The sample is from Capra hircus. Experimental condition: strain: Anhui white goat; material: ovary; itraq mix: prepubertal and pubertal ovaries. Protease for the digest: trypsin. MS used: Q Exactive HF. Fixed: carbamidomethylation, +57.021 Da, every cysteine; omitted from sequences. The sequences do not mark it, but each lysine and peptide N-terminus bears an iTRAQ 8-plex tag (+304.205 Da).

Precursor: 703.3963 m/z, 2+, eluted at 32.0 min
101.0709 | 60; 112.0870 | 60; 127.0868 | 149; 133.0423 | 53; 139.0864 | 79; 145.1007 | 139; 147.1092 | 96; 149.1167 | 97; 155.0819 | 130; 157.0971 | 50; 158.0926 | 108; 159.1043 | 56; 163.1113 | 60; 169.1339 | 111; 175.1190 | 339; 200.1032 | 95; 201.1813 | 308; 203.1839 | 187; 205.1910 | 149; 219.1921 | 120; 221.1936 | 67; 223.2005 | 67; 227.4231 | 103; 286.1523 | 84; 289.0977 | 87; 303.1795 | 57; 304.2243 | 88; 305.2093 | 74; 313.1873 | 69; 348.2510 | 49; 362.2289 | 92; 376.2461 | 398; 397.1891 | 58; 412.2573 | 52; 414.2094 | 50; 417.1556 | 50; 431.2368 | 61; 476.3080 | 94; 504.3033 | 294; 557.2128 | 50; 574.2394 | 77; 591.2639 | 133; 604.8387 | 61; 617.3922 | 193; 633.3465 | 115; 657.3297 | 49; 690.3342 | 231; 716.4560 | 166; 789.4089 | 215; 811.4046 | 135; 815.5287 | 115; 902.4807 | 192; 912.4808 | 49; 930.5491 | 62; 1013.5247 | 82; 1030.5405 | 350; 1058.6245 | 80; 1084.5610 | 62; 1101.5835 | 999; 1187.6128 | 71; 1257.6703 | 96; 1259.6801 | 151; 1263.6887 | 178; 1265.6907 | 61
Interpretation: AQLVVCQQR 99%
Molecular formula: C52[13C]7H104N19[15N]O17S | Monoisotopic mass: 1404.7814 Da | Precursor mass error: -2.4 ppm | Backbone bonds with an ion: 8 of 8 | Neutral mass: 1404.778 Da
Annotation:
175.1190: y1 +R
303.1795: y2 +Q
431.2368: y3 +Q
591.2639: y4 +C
690.3342: y5 +V
789.4089: y6 +V
902.4807: y7 +L
1030.5405: y8 +Q
376.2461: b1 +A
504.3033: b2 +Q
617.3922: b3 +L
716.4560: b4 +V
815.5287: b5 +V
158.0926: y1-17
286.1523: y2-17
414.2094: y3-17
574.2394: y4-17
1013.5247: y8-17
348.2510: a1
476.3080: a2
417.1556: CQQ internal
101.0709: imm(Q)
112.0870: imm(R-17)
133.0423: imm(C(cam))